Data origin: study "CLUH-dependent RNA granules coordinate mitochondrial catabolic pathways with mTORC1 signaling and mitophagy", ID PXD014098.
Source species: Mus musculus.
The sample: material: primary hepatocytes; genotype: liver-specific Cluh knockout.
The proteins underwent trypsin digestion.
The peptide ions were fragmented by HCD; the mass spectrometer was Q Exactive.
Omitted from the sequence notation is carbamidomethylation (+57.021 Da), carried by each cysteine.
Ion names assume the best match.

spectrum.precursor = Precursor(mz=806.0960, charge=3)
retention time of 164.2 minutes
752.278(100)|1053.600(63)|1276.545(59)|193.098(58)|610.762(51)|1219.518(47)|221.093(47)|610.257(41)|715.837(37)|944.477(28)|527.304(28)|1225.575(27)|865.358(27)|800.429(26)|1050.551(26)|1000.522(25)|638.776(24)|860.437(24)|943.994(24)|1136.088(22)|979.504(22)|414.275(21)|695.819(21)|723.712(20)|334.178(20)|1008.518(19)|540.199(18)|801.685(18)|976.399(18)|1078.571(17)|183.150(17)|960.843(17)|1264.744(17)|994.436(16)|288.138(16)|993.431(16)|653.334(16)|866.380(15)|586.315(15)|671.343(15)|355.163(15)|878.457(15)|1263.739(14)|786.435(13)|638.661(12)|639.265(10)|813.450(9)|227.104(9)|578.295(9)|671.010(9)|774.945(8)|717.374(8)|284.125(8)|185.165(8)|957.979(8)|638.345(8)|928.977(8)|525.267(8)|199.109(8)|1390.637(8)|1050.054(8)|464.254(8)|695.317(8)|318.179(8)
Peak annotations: y(3) = 318.179, b(12)^2 = 715.837, prec-NH3^3 = 800.429, b(15)^2 = 878.457, b(17)^2 = 1000.522, b(18)^2 = 1050.054, y(19)-NH3^2 = 1050.551, b(19)^2 = 1078.571
Proposed sequence: WIDDVRTERGSDVIIMLVGNK
Probability correct: 90%
Also possible: nothing close
Modified residues: none | Theoretical neutral mass: 2415.2580 Da | Error: +3.4 ppm | Explained intensity: 12% | Bond coverage: 5 of 20 | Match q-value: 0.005 | Order taken from the database: W1-D12, V13-I15, M16-L17, N20-K21